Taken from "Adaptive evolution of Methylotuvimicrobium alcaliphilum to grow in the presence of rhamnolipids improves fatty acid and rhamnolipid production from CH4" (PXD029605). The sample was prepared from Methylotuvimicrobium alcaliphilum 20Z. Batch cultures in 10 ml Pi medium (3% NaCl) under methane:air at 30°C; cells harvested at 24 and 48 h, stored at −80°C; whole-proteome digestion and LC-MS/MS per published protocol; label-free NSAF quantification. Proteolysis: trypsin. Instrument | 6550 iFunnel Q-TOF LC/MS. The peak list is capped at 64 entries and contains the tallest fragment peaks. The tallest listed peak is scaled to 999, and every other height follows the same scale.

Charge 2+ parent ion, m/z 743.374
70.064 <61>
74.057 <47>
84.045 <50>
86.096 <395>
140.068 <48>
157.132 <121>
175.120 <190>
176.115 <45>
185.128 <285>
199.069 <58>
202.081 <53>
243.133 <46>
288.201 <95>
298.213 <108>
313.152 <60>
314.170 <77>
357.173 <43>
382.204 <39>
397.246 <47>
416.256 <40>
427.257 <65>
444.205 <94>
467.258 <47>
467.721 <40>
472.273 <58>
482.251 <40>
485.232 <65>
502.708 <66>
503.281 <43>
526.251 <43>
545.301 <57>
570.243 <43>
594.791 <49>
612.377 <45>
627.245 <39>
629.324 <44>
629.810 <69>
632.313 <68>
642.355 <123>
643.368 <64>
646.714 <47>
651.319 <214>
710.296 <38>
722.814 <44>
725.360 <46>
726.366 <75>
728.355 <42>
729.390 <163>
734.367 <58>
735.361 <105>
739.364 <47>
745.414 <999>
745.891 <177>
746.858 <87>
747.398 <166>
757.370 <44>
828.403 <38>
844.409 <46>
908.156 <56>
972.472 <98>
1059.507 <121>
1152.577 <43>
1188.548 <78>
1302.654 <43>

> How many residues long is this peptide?
The peptide is 13 residues long.

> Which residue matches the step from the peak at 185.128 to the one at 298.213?
Here the gap is 113.085, a match for leucine or isoleucine (L/I) with its residue mass of 113.084.

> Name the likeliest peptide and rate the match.
IALESNESPEQLR
Match probability: 99%

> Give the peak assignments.
y1 at 175.120; y2 at 288.201; y3 at 416.256; y4 at 545.301; y5 at 642.355; y6 at 729.390; y8 at 972.472; y9 at 1059.507; y10 at 1188.548; y11++ at 651.319; b2 at 185.128; b3 at 298.213; b4 at 427.257; b7 at 757.370; b8 at 844.409; b7-H2O at 739.364; a2 at 157.132; parent-H2O++ at 734.367; internal SN at 202.081; internal LE at 243.133; internal ALE at 314.170; internal LESN at 444.205; immonium P at 70.064; immonium E-H2O at 84.045; immonium L/I at 86.096

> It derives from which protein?
Pyrroline-5-carboxylate reductase (proC, G4SUL1), residues 216 to 228.

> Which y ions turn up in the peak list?
y1, y2, y3, y4, y5, y6, y8, y9, y10 and y11.

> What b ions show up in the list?
b2, b3, b4, b7 and b8.

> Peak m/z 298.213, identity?
Ion b3 is the peak at m/z 298.213: the first 3 residues (IAL), charge 1+.